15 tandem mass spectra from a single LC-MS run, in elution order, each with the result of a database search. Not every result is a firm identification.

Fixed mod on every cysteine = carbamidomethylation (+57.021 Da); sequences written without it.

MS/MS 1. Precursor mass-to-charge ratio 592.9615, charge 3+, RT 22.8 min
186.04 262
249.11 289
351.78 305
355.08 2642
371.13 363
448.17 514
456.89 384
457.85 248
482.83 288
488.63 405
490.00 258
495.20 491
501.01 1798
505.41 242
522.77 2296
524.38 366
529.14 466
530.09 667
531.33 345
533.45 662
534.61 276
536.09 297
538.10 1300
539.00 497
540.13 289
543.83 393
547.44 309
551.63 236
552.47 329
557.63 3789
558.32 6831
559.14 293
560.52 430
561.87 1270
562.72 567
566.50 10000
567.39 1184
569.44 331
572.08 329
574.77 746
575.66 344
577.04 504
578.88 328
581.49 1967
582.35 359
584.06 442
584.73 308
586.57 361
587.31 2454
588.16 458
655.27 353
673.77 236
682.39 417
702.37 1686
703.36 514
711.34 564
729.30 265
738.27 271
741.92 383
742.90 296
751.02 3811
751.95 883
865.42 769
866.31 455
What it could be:
  FEHKIEQYN[+0.9840]GNLQR | 0.95
Elemental formula: C78H117N23O25
Cleavages seen: 6 of 13
Source protein: ATP-dependent protease subunit HslV (hslV, A0AAC9QXT6)
Location: 65-78
Peaks accounted for:
- y5, 587.31
- y6, 702.37
- y7, 865.42
- y9²⁺, 561.87
- y11²⁺, 682.39
- y12²⁺, 751.02
- y12³⁺, 501.01
- b5, 655.27
- a2, 249.11
- b8²⁺ or y13-H2O³⁺, 538.10
- y5+i, 588.16
- y6+i, 703.36
- y7+i, 866.31

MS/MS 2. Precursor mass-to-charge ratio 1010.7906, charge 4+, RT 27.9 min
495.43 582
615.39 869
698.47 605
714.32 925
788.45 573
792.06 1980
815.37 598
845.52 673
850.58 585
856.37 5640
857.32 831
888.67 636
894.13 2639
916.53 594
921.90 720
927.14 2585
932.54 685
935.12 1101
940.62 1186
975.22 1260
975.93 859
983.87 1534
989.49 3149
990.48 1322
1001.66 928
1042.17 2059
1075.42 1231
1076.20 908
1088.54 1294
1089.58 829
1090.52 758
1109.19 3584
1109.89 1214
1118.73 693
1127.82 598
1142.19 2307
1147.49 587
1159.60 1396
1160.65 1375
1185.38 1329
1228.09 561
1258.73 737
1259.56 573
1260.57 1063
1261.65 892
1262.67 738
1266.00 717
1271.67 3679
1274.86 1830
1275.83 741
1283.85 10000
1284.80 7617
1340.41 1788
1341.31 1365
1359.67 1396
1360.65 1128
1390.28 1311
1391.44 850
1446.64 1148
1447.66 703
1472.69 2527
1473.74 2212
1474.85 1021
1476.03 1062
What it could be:
  VKEEEVTTSSGIVLPGSAQEKPQQGTVVAVGSGEIVDGKK isolated at M+2 | 0.98
Elemental formula: C173H293N47O63
Cleavages seen: 18 of 39
Source protein: Co-chaperonin GroES (groES, A0AAC9W3J5)
Location: 14-53
Peaks accounted for:
- y7, 788.45
- y8, 845.52
- y9, 932.54
- y10, 989.49
- y10²⁺, 495.43
- y11, 1088.54
- y12, 1159.60
- y13, 1258.73
- y19²⁺, 935.12
- y26²⁺, 1283.85
- y26³⁺, 856.37
- y27²⁺, 1340.41
- y27³⁺, 894.13
- y29²⁺, 1446.64
- y33³⁺, 1075.42
- y34³⁺, 1109.19
- y35³⁺, 1142.19
- y37³⁺, 1228.09
- b5, 615.39
- b6, 714.32
- b7, 815.37
- b8, 916.53
- b10, 1090.52
- b11, 1147.49
- b12, 1260.57
- b13, 1359.67
- b14, 1472.69
- b29²⁺, 1476.03
- y22-H2O²⁺, 1118.73
- y10+i, 990.48
- y11+i, 1089.58
- y13+i, 1259.56
- b12+i, 1261.65
- b13+i, 1360.65
- b14+i, 1473.74

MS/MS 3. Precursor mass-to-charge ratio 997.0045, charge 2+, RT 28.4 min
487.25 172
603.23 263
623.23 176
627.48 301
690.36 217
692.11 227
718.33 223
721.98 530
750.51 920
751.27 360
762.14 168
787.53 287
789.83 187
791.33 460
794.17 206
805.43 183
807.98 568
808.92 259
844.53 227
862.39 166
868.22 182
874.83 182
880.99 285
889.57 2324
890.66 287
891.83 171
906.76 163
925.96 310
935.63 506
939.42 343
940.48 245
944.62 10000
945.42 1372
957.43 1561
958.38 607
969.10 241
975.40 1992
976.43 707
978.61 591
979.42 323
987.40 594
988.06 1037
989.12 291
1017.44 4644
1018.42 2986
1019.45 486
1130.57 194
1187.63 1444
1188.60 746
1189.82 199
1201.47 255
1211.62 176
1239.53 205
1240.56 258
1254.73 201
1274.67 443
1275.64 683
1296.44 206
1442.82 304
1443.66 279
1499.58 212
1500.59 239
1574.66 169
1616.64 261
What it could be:
  TIYDGPASGLPETSGQGTLK isolated at M+1 | 0.99
Elemental formula: C86H138N22O32
Cleavages seen: 10 of 19
Peaks accounted for:
- y6, 603.23
- y8, 791.33
- y10, 1017.44
- y12, 1187.63
- y13, 1274.67
- y15, 1442.82
- y15²⁺, 721.98
- y16²⁺, 750.51
- y17²⁺, 807.98
- y18²⁺, 889.57
- b7, 718.33
- b10, 975.40
- b12, 1201.47
- b16, 1574.66
- b10-H2O, 957.43
- parent-H2O²⁺, 987.40
- b10-H2O+i, 958.38
- b10+i, 976.43
- y10+i, 1018.42
- y12+i, 1188.60
- y15+i, 1443.66

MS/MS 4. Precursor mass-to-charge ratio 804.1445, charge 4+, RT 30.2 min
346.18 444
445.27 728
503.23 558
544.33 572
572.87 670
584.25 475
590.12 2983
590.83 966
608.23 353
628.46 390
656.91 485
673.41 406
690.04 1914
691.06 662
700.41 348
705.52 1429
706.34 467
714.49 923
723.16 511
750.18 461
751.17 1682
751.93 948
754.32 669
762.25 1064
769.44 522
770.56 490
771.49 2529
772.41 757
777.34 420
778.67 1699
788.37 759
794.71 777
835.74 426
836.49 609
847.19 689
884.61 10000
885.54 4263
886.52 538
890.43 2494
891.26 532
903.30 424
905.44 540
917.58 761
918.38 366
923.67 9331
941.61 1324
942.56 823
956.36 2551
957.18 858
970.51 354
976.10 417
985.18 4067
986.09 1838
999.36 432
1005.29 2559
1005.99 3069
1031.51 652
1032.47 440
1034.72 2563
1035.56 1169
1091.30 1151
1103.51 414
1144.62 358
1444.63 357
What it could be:
  TPFVVEDDKIVSNPEYGATMINTEKEER isolated at M+2 | 0.98
Elemental formula: C139H219N35O50S
Cleavages seen: 12 of 27
Peaks accounted for:
- y7, 905.44
- y15²⁺, 884.61
- y15³⁺, 590.12
- y16²⁺, 941.61
- y17²⁺, 985.18
- y18²⁺, 1034.72
- y19²⁺, 1091.30
- y23³⁺, 890.43
- y25³⁺, 956.36
- y26³⁺, 1005.29
- b3, 346.18
- b4, 445.27
- b5, 544.33
- b7, 788.37
- b8, 903.30
- b9, 1031.51
- b10, 1144.62
- b10²⁺, 572.87
- b13, 1444.63
- y12²⁺ or y18³⁺, 690.04
- b14²⁺ or y13²⁺, 771.49
- b9+i, 1032.47

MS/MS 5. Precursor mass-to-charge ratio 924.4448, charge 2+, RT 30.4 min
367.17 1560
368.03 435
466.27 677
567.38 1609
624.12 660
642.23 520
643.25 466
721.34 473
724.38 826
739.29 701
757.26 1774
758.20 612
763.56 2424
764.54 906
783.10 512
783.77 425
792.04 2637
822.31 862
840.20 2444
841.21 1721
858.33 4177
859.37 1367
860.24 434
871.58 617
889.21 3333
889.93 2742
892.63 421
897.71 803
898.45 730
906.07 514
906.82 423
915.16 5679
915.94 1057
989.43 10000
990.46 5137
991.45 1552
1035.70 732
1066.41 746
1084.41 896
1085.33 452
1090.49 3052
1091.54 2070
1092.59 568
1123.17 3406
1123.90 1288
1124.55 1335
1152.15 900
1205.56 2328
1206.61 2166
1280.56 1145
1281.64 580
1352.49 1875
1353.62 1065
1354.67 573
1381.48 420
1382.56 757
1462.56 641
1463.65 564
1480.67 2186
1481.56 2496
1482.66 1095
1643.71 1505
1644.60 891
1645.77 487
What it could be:
  TYTEFDTPEPVTVYGK isolated at M+1 | 0.99
Elemental formula: C85H123N17O29
Cleavages seen: 11 of 15
Peaks accounted for:
- y3, 367.17
- y4, 466.27
- y5, 567.38
- y7, 763.56
- y9, 989.43
- y10, 1090.49
- y11, 1205.56
- y12, 1352.49
- y13, 1481.56
- y14²⁺, 792.04
- b5, 642.23
- b6, 757.26
- b7, 858.33
- b9, 1084.41
- b11, 1280.56
- b12, 1381.48
- b13, 1480.67
- b14, 1643.71
- b5-H2O, 624.12
- b6-H2O, 739.29
- b7-H2O, 840.20
- b9-H2O, 1066.41
- b13-H2O, 1462.56
- parent-H2O²⁺, 915.16
- y3+i, 368.03
- b6+i, 758.20
- y7+i, 764.54
- b7+i, 859.37
- y9+i, 990.46
- b9+i, 1085.33
- y10+i, 1091.54
- y11+i, 1206.61
- b11+i, 1281.64
- y12+i, 1353.62
- y13+i, 1482.66
- b14+i, 1644.60

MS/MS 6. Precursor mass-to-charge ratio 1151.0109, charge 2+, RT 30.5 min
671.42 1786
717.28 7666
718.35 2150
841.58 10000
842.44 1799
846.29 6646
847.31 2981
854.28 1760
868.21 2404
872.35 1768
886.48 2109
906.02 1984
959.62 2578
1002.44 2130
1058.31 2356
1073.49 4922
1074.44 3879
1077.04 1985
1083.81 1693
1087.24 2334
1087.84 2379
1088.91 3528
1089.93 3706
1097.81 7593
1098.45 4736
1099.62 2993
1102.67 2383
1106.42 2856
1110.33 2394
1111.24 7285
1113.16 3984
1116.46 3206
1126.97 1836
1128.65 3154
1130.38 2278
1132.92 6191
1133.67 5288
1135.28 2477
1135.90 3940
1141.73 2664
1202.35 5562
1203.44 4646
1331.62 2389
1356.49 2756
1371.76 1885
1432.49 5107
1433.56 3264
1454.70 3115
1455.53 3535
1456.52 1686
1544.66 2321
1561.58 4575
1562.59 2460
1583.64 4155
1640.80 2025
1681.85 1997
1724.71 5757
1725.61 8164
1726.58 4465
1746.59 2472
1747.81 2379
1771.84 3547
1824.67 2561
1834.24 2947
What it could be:
  GQQYVYETEENLEYSEYR isolated at M+1 | 0.99
Elemental formula: C101H142N24O38
Cleavages seen: 9 of 17
Peaks accounted for:
- y5, 717.28
- y6, 846.29
- y8, 1073.49
- y9, 1202.35
- y10, 1331.62
- y11, 1432.49
- y12, 1561.58
- y13, 1724.71
- b7, 868.21
- b9, 1098.45
- b12, 1454.70
- b13, 1583.64
- b14, 1746.59
- y12-NH3, 1544.66
- parent-H2O²⁺, 1141.73
- y5+i, 718.35
- y6+i, 847.31
- y8+i, 1074.44
- b9+i, 1099.62
- y9+i, 1203.44
- y11+i, 1433.56
- b12+i, 1455.53
- y12+i, 1562.59

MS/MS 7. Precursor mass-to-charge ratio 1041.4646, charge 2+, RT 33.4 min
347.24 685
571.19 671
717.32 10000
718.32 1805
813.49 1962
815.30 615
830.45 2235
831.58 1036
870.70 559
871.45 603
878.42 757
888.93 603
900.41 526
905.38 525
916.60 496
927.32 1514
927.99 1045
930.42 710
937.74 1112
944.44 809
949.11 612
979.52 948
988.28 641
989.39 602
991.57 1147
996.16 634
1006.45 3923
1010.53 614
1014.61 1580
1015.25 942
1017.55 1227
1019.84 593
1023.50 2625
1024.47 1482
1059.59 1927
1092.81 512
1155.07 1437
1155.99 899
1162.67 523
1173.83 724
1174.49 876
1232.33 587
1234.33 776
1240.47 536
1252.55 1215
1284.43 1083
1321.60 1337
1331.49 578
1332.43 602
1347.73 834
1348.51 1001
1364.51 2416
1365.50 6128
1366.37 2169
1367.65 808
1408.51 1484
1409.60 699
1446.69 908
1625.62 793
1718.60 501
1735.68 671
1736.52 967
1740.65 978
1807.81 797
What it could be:
  DIIDGCSFDN[+0.9840]NLPCIAEK | 0.80
  DIIDGCSFDNN[+0.9840]LPCIAEK | 0.20
These differ only in where the modification sits.
Peaks accounted for (best match):
- y3, 347.24
- y6, 717.32
- y7, 830.45
- y8, 944.44
- y9, 1059.59
- y10, 1174.49
- y11, 1321.60
- y12, 1408.51
- y14, 1625.62
- y15, 1740.65
- b9, 1023.50
- b11, 1252.55
- b12, 1365.50
- b15, 1735.68
- b11-H2O, 1234.33
- b12-H2O, 1347.73
- b12-NH3, 1348.51
- b15-NH3, 1718.60
- y14²⁺ or y7-NH3, 813.49
- y16²⁺ or y8-NH3, 927.32
- y6+i, 718.32
- y7+i, 831.58
- b9+i, 1024.47
- b12+i, 1366.37
- y12+i, 1409.60

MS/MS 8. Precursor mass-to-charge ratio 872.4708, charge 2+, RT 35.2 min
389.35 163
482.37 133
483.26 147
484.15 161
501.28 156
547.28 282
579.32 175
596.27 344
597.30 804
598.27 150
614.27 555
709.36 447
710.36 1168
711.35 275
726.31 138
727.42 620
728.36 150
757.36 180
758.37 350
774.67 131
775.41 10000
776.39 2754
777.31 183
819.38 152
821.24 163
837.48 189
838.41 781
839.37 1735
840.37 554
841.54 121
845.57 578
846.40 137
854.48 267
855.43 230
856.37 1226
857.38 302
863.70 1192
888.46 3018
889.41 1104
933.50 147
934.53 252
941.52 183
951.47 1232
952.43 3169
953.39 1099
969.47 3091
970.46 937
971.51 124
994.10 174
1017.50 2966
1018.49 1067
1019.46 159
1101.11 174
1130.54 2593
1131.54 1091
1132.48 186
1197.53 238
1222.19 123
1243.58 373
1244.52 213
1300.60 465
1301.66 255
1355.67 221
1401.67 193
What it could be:
  IN[+0.9840]NTGLLEIPMGTTLR | 0.50
  INN[+0.9840]TGLLEIPMGTTLR | 0.45
These differ only in where the modification sits.
Source protein: NADH dehydrogenase (B2M23_11930, A0AAC9QUJ7)
Location: 362-377
Peaks accounted for (best match):
- y5, 547.28
- y7, 775.41
- y8, 888.46
- y9, 1017.50
- y10, 1130.54
- y11, 1243.58
- y12, 1300.60
- b6, 614.27
- b7, 727.42
- b8, 856.37
- b9, 969.47
- b11, 1197.53
- b13, 1355.67
- b6-H2O, 596.27
- b6-NH3, 597.30
- b7-H2O, 709.36
- b7-NH3, 710.36
- b8-H2O, 838.41
- b8-NH3, 839.37
- b9-H2O, 951.47
- b9-NH3, 952.43
- parent-H2O²⁺, 863.70
- b6-NH3+i, 598.27
- b7-NH3+i, 711.35
- b7+i, 728.36
- y7+i, 776.39
- b8-NH3+i, 840.37
- b8+i, 857.38
- y8+i, 889.41
- b9-NH3+i, 953.39
- b9+i, 970.46
- y9+i, 1018.49
- y10+i, 1131.54
- y11+i, 1244.52
- y12+i, 1301.66

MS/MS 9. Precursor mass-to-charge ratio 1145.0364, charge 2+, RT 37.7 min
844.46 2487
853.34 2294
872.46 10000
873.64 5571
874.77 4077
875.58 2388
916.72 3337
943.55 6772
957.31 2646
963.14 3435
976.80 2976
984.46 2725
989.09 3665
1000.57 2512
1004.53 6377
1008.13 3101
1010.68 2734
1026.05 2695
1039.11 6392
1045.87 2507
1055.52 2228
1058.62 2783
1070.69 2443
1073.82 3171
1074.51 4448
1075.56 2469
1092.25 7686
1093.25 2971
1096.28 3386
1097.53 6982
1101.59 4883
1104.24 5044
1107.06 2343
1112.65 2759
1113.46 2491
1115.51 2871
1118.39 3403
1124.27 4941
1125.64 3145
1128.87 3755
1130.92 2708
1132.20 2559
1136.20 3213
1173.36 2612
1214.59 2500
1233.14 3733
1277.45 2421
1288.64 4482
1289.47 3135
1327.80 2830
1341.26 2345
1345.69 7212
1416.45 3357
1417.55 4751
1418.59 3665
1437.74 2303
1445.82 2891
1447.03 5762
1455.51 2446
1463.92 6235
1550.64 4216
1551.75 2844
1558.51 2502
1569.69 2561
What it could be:
  TYACELDFDVMAGLQQDAIK isolated at M+1 | 0.90
Elemental formula: C99H154N24O34S2
Cleavages seen: 7 of 19
Source protein: Phenylalanine--tRNA ligase beta subunit (pheT, A0AAC9W4F7)
Location: 676-695
Peaks accounted for:
- y8, 872.46
- y9, 943.55
- y10, 1074.51
- y12, 1288.64
- y14, 1550.64
- b7, 853.34
- b9, 1115.51
- b10, 1214.59
- b13-H2O, 1455.51
- y8+i, 873.64
- y10+i, 1075.56
- y12+i, 1289.47
- y14+i, 1551.75

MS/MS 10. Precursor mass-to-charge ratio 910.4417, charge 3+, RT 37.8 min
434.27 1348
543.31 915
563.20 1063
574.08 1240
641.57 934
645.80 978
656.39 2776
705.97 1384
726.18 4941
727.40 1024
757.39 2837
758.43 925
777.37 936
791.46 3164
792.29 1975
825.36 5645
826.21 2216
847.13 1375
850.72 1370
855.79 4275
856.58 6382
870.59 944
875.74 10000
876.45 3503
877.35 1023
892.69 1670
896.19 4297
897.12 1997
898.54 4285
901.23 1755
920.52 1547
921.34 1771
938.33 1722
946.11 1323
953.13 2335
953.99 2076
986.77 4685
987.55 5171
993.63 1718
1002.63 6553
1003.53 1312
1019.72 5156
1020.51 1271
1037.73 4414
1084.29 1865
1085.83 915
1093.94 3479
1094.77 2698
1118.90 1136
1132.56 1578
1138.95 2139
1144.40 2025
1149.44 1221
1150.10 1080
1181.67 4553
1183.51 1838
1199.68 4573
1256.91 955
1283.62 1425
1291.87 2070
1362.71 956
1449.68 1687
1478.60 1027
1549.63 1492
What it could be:
  DVTQVLTYVEN[+0.9840]GEVDAGLVYETDAK | 0.85
  another sequence or form | 0.15
Elemental formula: C119H185N27O46
Cleavages seen: 14 of 24
Peaks accounted for:
- y4, 434.27
- y5, 563.20
- y6, 726.18
- y7, 825.36
- y8, 938.33
- y11, 1181.67
- y15²⁺, 791.46
- y16²⁺, 855.79
- y18²⁺, 986.77
- y19²⁺, 1037.73
- y20²⁺, 1093.94
- b5, 543.31
- b6, 656.39
- b7, 757.39
- b8, 920.52
- b9, 1019.72
- b13, 1449.68
- b17²⁺, 896.19
- b18²⁺, 953.13
- b19²⁺, 1002.63
- b20²⁺, 1084.29
- b23²⁺, 1256.91
- b19-H2O²⁺, 993.63
- b7+i, 758.43
- y7+i, 826.21

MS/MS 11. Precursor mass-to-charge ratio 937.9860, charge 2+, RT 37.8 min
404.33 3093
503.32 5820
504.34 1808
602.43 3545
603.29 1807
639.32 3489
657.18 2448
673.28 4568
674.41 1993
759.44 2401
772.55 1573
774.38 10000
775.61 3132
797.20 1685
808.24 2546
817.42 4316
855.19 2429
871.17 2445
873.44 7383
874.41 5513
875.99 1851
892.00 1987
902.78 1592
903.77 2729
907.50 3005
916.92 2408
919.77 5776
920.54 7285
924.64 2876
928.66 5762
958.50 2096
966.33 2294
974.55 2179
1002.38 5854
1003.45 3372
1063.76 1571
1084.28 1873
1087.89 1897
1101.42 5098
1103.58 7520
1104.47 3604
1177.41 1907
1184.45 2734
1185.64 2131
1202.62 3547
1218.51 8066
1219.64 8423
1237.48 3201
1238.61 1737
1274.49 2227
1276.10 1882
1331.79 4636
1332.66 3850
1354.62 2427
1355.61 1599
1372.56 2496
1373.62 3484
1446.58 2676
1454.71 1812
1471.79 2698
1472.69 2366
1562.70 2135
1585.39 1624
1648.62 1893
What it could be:
  ELAN[+0.9840]DLDTEVTAVVLGSK | 0.90
Elemental formula: C80H135N19O32
Cleavages seen: 10 of 17
Source protein: Electron transfer flavoprotein subunit alpha (B2M23_01170, A0A0U3GD27)
Location: 33-50
Peaks accounted for:
- y4, 404.33
- y5, 503.32
- y6, 602.43
- y7, 673.28
- y8, 774.38
- y11, 1103.58
- y12, 1218.51
- y13, 1331.79
- y14, 1446.58
- y16²⁺, 817.42
- b6, 657.18
- b10, 1101.42
- b11, 1202.62
- b13, 1372.56
- b14, 1471.79
- b6-H2O, 639.32
- b8-H2O, 855.19
- b10-NH3, 1084.28
- b11-H2O, 1184.45
- b13-H2O, 1354.62
- b14-NH3, 1454.71
- y15-H2O²⁺ or b7, 772.55
- y9 or b8, 873.44
- b9 or y10, 1002.38
- parent-H2O²⁺, 928.66
- y5+i, 504.34
- y6+i, 603.29
- y7+i, 674.41
- y11+i, 1104.47
- b11-H2O+i, 1185.64
- y13+i, 1332.66
- b14+i, 1472.69

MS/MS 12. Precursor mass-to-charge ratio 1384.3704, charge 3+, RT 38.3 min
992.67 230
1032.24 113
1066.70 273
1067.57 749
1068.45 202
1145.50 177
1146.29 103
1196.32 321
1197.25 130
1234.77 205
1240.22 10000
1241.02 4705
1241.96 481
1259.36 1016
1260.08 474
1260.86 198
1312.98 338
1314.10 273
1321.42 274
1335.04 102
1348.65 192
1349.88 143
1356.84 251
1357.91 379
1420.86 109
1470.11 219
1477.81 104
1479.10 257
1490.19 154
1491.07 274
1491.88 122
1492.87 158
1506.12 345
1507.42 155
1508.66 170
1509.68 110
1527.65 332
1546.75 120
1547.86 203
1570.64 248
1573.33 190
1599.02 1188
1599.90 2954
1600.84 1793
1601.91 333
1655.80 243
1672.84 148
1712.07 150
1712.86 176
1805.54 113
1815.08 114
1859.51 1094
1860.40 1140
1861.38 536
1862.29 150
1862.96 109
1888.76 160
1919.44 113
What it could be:
  QAIIDSVLLGEGQLAYSPLQAGPYNN[+0.9840]PDIEKFDYNPAK isolated at M+1 | 0.30
  QAIIDSVLLGEGQLAYSPLQAGPYN[+0.9840]NPDIEKFDYNPAK isolated at M+1 | 0.30
  QAIIDSVLLGEGQLAYSPLQAGPYNNPDIEKFDYN[+0.9840]PAK isolated at M+1 | 0.10
  QAIIDSVLLGEGQLAYSPLQ[+0.9840]AGPYNNPDIEKFDYNPAK isolated at M+1 | 0.10
  another sequence or form | 0.20
Peaks accounted for (best match):
- y22²⁺, 1240.22
- y27²⁺, 1506.12
- y28²⁺, 1570.64
- y29²⁺, 1599.02
- y29³⁺, 1066.70
- y30²⁺, 1655.80
- b26²⁺, 1357.91
- b10-H2O, 992.67

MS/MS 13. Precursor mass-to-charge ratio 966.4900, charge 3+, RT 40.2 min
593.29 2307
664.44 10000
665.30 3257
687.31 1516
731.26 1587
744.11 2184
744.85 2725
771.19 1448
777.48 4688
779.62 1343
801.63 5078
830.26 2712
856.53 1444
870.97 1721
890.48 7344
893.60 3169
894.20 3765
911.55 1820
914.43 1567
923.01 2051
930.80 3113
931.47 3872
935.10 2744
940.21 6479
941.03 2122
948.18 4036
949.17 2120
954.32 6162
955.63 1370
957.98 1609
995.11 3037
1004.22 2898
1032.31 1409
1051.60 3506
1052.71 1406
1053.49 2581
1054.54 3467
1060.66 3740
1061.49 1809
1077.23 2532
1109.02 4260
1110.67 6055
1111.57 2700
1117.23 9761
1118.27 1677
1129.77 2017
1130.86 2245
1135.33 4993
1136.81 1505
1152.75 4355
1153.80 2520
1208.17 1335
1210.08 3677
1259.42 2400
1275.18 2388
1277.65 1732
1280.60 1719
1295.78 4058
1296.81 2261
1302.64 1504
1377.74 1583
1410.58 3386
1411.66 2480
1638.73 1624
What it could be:
  TPNTDIFKDILDLDGQGYLIADETTK isolated at M+1 | 0.99
Elemental formula: C128H202N30O46
Cleavages seen: 12 of 25
Source protein: Thioredoxin reductase (B2M23_00635, A0AAC9QR05)
Location: 241-266
Peaks accounted for:
- y5, 593.29
- y6, 664.44
- y7, 777.48
- y8, 890.48
- y9, 1053.49
- y10, 1110.67
- y12, 1295.78
- y13, 1410.58
- y15, 1638.73
- y19²⁺, 1054.54
- b13²⁺, 744.11
- b14²⁺, 801.63
- b15²⁺, 830.26
- b16²⁺, 894.20
- b18²⁺, 1004.22
- b19²⁺, 1060.66
- b20²⁺, 1117.23
- b21²⁺, 1152.75
- b22²⁺, 1210.08
- y12-H2O, 1277.65
- y6+i, 665.30
- y10+i, 1111.57
- y12+i, 1296.81
- y13+i, 1411.66

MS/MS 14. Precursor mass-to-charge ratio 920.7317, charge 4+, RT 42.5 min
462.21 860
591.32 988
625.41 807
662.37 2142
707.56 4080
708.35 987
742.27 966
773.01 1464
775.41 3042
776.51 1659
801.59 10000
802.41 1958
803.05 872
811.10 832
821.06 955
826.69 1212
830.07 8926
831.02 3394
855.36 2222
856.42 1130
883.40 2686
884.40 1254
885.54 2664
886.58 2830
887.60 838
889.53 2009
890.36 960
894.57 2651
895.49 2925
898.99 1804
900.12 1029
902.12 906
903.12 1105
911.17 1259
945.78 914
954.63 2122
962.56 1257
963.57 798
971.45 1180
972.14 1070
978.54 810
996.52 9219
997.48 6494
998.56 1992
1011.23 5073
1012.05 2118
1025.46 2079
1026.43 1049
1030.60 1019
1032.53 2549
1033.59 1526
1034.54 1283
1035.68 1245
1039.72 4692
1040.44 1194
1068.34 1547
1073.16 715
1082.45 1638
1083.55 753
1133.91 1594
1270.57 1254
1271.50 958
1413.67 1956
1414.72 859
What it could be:
  VAELIVEEIPN[+0.9840]GACLQLGIGGMPNAVGSLIAESDLK isolated at M+1 | 0.85
  another sequence or form | 0.15
Elemental formula: C160H268N40O54S2
Cleavages seen: 14 of 35
Peaks accounted for:
- y4, 462.21
- y5, 591.32
- y6, 662.37
- y7, 775.41
- y10, 1032.53
- y14, 1413.67
- y14²⁺, 707.56
- y15²⁺, 773.01
- y16²⁺, 801.59
- y17²⁺, 830.07
- y18²⁺, 886.58
- y20²⁺, 971.45
- b6, 625.41
- b8, 883.40
- b9, 996.52
- b18²⁺, 954.63
- b19²⁺, 1011.23
- b20²⁺, 1039.72
- b21²⁺, 1068.34
- b9-H2O, 978.54
- b20-H2O²⁺, 1030.60
- y7+i, 776.51
- b8+i, 884.40
- b9+i, 997.48
- y10+i, 1033.59
- y14+i, 1414.72

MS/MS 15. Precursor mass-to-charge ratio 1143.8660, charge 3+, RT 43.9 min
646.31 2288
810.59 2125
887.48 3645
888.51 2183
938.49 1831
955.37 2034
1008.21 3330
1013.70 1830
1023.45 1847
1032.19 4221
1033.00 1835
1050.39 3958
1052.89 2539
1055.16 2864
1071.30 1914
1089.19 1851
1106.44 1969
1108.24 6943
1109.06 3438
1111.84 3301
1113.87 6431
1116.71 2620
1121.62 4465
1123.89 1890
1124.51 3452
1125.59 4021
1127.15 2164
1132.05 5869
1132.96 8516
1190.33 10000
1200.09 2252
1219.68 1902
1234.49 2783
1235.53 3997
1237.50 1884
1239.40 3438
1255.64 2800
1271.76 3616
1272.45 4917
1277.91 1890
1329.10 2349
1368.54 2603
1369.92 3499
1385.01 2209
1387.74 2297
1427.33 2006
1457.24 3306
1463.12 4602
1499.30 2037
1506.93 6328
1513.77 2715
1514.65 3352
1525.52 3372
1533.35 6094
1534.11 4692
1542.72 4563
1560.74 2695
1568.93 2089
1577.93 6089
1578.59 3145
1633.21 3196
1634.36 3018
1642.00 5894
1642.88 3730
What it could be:
  TNVEVGNIQSVMDGDLDQFMNAYLQQTAAQQ isolated at M+1 | 0.80
  another sequence or form | 0.20
Peaks accounted for:
- y6, 646.31
- y8, 887.48
- y9, 1050.39
- y10, 1121.62
- y11, 1235.53
- y13, 1513.77
- b9, 955.37
- b12, 1272.45
- b13, 1387.74
- b19²⁺, 1032.19
- b22²⁺, 1190.33
- b23²⁺, 1271.76
- b27²⁺, 1506.93
- b29²⁺, 1577.93
- b9-NH3, 938.49
- b12-NH3, 1255.64
- b28-H2O²⁺, 1533.35
- b29-H2O²⁺, 1568.93
- b30²⁺ or y14, 1642.00
- y8+i, 888.51

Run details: The sample was prepared from Eubacterium limosum. Proteome of Eubacterium limosum grown on gamma-butyrobetaine to identify enzymes for its demethylation. Four biological replicate cultures were analyzed; comparison to lactate-grown cells comes from earlier datasets. Sample details: strain: ATCC 8486; genome: CP019962.1; material: cells; treatment: gamma-butyrobetaine as growth substrate; dose: 50 mM; medium: defined anaerobic low salt medium. Proteolysis: trypsin. Spectra from Orbitrap Fusion. Low-resolution MS/MS; allow 0.5 m/z on fragment masses.